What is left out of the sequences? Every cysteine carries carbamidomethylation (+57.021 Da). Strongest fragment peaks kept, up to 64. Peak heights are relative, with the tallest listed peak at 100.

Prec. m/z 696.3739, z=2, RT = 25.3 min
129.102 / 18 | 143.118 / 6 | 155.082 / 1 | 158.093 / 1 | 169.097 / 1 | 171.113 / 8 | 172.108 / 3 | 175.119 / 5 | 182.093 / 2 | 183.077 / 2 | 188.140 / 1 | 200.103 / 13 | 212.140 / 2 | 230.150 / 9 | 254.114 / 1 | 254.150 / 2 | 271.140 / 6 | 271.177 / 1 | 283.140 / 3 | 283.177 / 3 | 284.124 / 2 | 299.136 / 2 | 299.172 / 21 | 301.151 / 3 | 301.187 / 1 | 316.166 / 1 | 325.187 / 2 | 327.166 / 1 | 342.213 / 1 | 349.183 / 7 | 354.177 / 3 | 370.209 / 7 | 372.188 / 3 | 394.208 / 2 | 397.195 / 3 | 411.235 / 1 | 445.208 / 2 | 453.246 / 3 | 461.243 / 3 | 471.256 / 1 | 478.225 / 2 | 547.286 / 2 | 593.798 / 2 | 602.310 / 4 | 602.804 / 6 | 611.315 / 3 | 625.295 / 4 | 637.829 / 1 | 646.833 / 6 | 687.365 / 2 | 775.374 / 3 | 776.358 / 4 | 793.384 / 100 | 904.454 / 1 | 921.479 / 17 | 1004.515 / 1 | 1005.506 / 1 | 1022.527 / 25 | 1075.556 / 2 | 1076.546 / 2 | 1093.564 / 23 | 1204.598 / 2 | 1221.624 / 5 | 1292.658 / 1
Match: VAQATKPAFESSR, 0.90
Modifications: none
Elemental formula: C60H98N18O20
Calculated mass: 1390.7205 Da
Precursor error: +9.2 ppm
Share of listed intensity explained: 89%
Bond coverage: 10 of 12
Taxon: Homo sapiens
Stretches of unproven order: P7-A8
Marked peaks: {"a2": 143.118, "y1-NH3": 158.093, "int PA": 169.097, "b2": 171.113, "int AQ-CO": 172.108, "y1": 175.119, "int AQ": 200.103, "int TK-H2O": 212.140, "int TK": 230.150, "int AQA": 271.140, "a3": 271.177, "int QAT-H2O": 283.140, "int ATK-H2O": 283.177, "b3": 299.172, "int QAT": 301.151, "int ATK": 301.187, "int PAF": 316.166, "a4": 342.213, "y3": 349.183, "b4": 370.209, "int AQAT": 372.188, "y7^2": 397.195, "int PAFE": 445.208, "b5-H2O": 453.246, "y8^2": 461.243, "b5": 471.256, "y4": 478.225, "y10^2": 547.286, "y11-H2O^2": 602.310, "y11-NH3^2": 602.804, "y11^2": 611.315, "y5": 625.295, "y12-H2O^2": 637.829, "y12^2": 646.833, "p-H2O^2": 687.365, "y7-H2O": 775.374, "y7-NH3": 776.358, "y7": 793.384, "y8-NH3": 904.454, "y8": 921.479, "y9-H2O": 1004.515, "y9-NH3": 1005.506, "y9": 1022.527, "y10-H2O": 1075.556, "y10-NH3": 1076.546, "y10": 1093.564, "y11-NH3": 1204.598, "y11": 1221.624, "y12": 1292.658}

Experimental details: The sample was obtained from Homo sapiens. Sample conditions: clinical group: histologically normal; time: adult; material: ovary; extract: SDS-PAGE gel protein fractionation; method: gel fractionation, LTQ Orbitrap Elite; fraction: 16. Cleavage enzyme: trypsin. Fragmentation used: HCD.